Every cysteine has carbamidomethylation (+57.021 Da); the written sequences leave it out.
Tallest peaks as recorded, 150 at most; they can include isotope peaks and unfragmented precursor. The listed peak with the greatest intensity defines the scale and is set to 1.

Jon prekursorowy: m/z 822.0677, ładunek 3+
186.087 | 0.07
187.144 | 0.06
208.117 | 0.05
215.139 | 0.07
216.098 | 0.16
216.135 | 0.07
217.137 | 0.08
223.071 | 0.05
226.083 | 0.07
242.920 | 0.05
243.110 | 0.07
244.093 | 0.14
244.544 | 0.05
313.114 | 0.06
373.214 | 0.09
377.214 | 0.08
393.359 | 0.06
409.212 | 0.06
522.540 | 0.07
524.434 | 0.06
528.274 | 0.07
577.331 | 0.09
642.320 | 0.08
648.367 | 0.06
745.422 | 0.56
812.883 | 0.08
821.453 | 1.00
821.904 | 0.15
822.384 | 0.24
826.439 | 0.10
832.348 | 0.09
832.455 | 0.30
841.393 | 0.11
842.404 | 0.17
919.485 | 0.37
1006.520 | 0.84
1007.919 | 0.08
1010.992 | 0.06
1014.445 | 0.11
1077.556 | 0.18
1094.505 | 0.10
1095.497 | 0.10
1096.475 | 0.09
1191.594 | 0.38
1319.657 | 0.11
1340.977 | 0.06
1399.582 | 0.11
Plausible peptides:
1. NESQNSTAVTLQNASSSPASITTR, probability 99%
Modified residues: none
Monoisotopic mass: 2463.1837 Da
Error: -1.0 ppm
Backbone bonds with an ion: 12 of 23
Residues whose order the peaks leave open: N1-E2, S3-A8, V9-L11, S20-I21, T22-R24
Fragment ions: y3 (377.214), y5 (577.331), y6 (648.367), y7 (745.422), y7++ (373.214), y8 (832.455), y9 (919.485), y10 (1006.520), y11 (1077.556), y12 (1191.594), y13 (1319.657), b2 (244.093), b8 (832.348), b2-H2O (226.083), b3-H2O (313.114), b10-H2O (1014.445), a2 (216.098), NA internal (186.087), TL-CO internal (187.144), TL internal (215.139), QN internal (243.110)

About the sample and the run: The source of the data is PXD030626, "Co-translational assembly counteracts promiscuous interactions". This one is from Saccharomyces cerevisiae. Conditions of this sample: material: affinity pull-down eluate. Proteolytic enzyme: trypsin. Instrument | Orbitrap Fusion Lumos. Where isotope peaks gave a fragment's charge, it was converted to its singly charged m/z.